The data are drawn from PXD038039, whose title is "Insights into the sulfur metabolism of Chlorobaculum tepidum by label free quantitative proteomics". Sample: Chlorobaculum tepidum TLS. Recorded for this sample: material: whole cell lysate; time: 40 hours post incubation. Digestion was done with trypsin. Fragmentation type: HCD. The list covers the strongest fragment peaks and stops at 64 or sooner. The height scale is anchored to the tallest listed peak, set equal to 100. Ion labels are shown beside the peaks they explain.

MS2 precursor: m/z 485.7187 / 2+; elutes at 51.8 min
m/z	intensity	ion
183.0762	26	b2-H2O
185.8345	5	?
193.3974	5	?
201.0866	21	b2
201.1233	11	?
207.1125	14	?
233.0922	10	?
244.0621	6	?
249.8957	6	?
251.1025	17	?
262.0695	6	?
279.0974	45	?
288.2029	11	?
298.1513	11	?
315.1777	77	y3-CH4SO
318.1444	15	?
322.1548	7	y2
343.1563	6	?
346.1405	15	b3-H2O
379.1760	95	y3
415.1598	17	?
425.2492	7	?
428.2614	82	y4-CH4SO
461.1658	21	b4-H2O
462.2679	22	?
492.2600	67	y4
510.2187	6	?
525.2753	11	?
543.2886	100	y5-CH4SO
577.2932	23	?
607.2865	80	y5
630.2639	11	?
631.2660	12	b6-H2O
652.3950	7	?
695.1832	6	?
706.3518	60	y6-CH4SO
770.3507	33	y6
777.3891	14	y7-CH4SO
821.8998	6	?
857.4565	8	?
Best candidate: EAYDLGM[+15.9949]R - 99%
Modified residues: oxidation on M7 | Formula: C40H63N11O15S | Theoretical neutral mass: 969.4226 Da | Precursor mass error: +0.3 ppm | Bond coverage: 5 of 7 | Protein match: Small ribosomal subunit protein uS11 (rpsK, Q8KAJ6) | Observed mass: 969.423 Da | Residues the ladder does not order: E1-A2, M7-R8